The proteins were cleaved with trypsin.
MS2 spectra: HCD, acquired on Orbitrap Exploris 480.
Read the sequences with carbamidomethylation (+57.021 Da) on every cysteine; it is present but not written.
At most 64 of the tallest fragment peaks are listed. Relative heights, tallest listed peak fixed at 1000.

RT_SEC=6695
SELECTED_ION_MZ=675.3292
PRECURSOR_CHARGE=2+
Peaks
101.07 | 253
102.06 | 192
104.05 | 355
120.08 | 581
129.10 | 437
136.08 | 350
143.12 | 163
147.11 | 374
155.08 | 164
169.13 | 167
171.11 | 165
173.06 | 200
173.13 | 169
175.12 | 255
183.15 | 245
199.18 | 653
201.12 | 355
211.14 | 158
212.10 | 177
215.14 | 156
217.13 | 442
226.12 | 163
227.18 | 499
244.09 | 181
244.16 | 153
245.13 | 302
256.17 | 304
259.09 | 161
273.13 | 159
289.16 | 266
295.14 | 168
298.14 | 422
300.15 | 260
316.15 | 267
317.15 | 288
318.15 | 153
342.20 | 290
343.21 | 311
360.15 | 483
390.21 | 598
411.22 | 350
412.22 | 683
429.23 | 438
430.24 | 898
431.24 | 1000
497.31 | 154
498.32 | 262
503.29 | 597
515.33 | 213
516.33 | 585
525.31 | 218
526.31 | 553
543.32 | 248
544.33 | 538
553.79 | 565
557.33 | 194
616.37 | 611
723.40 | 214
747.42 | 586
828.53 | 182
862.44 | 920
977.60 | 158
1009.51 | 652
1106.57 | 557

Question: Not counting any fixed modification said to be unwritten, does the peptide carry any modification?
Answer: No, there is none to report.

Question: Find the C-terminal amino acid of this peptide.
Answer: Arginine (R)

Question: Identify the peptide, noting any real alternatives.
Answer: GDAPFDMLITGGR
Estimated confidence: confident, 99%

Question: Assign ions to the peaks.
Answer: immonium M (104.05), immonium F (120.08), b2 (173.06), y1 (175.12), b3 (244.09), y3 (289.16), internal-PFD (360.15), y4 (390.21), y5 (503.29), y10++ (553.79), y6 (616.37), y7 (747.42), y8 (862.44), y9 (1009.51), y10 (1106.57)

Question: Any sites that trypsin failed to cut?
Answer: No site was missed.

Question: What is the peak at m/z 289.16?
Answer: The ion at m/z 289.16 is y3, corresponding to the last 3 residues (GGR), charge 1+.

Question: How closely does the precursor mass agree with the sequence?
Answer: A theoretical m/z of 675.3295 puts the error at -0.5 ppm.